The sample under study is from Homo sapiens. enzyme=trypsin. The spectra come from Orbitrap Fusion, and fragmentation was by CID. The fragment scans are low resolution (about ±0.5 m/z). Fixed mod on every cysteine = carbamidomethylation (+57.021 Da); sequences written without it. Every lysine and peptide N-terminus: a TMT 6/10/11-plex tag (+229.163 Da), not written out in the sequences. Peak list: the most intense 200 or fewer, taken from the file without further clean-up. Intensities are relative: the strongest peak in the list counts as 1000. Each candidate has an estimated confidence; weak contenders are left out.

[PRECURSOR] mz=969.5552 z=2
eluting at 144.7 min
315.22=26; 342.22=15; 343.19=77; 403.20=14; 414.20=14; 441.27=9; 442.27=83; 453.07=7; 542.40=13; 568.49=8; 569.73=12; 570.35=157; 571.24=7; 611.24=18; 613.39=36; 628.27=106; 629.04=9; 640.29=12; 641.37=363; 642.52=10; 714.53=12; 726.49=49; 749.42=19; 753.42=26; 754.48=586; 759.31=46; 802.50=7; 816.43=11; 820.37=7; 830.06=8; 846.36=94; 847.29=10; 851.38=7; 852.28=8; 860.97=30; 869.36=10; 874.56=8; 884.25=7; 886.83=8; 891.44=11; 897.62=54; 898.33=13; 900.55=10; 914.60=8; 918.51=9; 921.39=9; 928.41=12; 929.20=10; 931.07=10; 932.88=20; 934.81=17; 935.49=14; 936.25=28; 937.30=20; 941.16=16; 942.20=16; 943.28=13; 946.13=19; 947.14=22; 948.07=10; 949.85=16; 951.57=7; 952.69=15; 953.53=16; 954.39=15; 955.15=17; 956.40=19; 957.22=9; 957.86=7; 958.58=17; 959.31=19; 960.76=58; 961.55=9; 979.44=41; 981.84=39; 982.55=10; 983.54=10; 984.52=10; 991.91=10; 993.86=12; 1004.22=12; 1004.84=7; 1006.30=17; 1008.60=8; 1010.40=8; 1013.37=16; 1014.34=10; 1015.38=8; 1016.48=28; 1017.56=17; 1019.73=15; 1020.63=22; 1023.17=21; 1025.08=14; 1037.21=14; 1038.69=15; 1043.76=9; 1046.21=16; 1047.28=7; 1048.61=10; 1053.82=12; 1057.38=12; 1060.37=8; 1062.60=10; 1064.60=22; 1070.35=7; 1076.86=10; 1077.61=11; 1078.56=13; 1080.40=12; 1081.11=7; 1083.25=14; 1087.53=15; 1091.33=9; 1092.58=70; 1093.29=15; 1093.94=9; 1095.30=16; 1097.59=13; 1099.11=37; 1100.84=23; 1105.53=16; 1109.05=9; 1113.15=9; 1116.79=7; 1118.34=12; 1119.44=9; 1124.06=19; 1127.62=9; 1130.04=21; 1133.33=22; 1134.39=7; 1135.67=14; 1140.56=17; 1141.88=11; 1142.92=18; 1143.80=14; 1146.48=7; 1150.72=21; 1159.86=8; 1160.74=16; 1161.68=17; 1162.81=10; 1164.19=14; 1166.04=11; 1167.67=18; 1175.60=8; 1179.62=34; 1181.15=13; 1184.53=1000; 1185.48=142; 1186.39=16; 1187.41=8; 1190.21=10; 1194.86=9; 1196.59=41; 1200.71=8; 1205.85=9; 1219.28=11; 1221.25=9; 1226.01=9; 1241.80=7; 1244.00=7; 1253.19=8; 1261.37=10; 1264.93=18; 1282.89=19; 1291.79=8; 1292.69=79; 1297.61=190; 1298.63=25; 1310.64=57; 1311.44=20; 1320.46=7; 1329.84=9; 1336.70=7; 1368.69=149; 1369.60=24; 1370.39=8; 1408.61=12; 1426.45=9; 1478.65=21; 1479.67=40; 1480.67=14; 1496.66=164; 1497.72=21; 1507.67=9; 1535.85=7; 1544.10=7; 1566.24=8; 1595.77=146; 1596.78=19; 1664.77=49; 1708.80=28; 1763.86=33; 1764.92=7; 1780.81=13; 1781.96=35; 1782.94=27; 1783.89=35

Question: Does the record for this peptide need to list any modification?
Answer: Nope.

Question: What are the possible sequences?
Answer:
- LVQALPQISMPQEVR 99%

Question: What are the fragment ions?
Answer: a1+ = 315.22, b1+ = 343.19, b2+ = 442.27, b3+ = 570.35, b3+ isotope = 571.24, a4+ = 613.39, y5+ = 628.27, b4+ = 641.37, b4+ isotope = 642.52, a5+ = 726.49, b5+ = 754.48, y6+ = 759.31, y7+ = 846.36, y7+ isotope = 847.29, b7+ = 979.44, a8+ = 1064.60, b8+ = 1092.58, b9+ = 1179.62, y10+ = 1184.53, y10+ isotope = 1185.48, b10-H2O+ = 1292.69, y11+ = 1297.61, y11+ isotope = 1298.63, b10+ = 1310.64, b10+ isotope = 1311.44, y12+ = 1368.69, y12+ isotope = 1369.60, y13-H2O+ = 1478.65, y13-NH3+ = 1479.67, y13-NH3+ isotope = 1480.67, y13+ = 1496.66, y13+ isotope = 1497.72, y14+ = 1595.77, y14+ isotope = 1596.78, b13+ = 1664.77, b14+ = 1763.86, b14+ isotope = 1764.92

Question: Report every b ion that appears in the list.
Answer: b1, b2, b3, b4, b5, b7, b8, b9, b10, b13 and b14.